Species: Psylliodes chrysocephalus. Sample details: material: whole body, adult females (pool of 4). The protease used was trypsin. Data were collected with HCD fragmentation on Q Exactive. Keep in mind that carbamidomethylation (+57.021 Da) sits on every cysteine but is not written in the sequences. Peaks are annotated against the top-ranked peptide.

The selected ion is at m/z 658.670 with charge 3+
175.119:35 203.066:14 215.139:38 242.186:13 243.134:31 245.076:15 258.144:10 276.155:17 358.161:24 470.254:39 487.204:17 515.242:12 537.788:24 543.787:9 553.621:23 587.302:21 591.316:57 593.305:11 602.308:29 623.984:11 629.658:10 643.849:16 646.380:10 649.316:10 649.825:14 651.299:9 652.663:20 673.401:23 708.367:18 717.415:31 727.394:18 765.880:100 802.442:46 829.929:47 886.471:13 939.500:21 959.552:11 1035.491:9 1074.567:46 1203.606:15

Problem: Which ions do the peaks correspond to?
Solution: 175.119 (y1 +R), 673.401 (y5), 802.442 (y6 +E), 939.500 (y7 +H), 470.254 (y7²⁺), 543.787 (y8²⁺ +F), 587.302 (y9²⁺ +S), 643.849 (y10²⁺ +I), 708.367 (y11²⁺ +E), 765.880 (y12²⁺ +D), 829.929 (y13²⁺ +K), 553.621 (y13³⁺), 886.471 (y14²⁺ +L), 591.316 (y14³⁺), 629.658 (y15³⁺ +D), 203.066 (b2 +SD), 1035.491 (b9), 651.299 (b11²⁺ +HE), 652.663 (prec-H2O³⁺), 215.139 (EI-CO internal), 242.186 (LK internal), 243.134 (EI internal), 245.076 (DE internal), 358.161 (DEI internal)

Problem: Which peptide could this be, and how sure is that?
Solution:
- SDLKDEISFHEEQIKR - high, 99%